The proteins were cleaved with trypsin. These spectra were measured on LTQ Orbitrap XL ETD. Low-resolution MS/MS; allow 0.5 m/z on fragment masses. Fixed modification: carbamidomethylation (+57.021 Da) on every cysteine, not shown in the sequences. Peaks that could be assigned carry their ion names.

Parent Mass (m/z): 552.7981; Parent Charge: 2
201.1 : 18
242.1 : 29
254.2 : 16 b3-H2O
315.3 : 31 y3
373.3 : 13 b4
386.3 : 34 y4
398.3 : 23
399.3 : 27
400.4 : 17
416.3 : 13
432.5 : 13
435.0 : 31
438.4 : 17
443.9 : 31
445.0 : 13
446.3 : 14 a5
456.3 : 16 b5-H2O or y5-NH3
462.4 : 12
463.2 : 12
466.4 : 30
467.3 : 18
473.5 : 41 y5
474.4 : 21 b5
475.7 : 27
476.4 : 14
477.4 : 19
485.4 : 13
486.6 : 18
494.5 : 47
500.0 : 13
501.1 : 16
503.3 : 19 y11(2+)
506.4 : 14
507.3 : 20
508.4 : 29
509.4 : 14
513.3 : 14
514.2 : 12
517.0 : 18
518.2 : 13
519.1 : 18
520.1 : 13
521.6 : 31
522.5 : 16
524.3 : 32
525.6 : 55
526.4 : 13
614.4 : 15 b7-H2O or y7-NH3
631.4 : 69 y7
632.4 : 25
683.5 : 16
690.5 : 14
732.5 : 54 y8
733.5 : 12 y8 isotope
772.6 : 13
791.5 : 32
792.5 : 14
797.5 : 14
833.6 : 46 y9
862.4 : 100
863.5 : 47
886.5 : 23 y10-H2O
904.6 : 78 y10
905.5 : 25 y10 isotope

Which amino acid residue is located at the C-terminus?
It is lysine (K).

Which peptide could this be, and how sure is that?
VTATTSASAPAK
Estimated confidence: near certain, 99%

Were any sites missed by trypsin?
None were missed.

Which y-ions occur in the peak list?
y3, y4, y5, y7, y8, y9, y10 and y11.

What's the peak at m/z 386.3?
The peak at m/z 386.3 belongs to y4, i.e. the last 4 residues (APAK), charge 1+.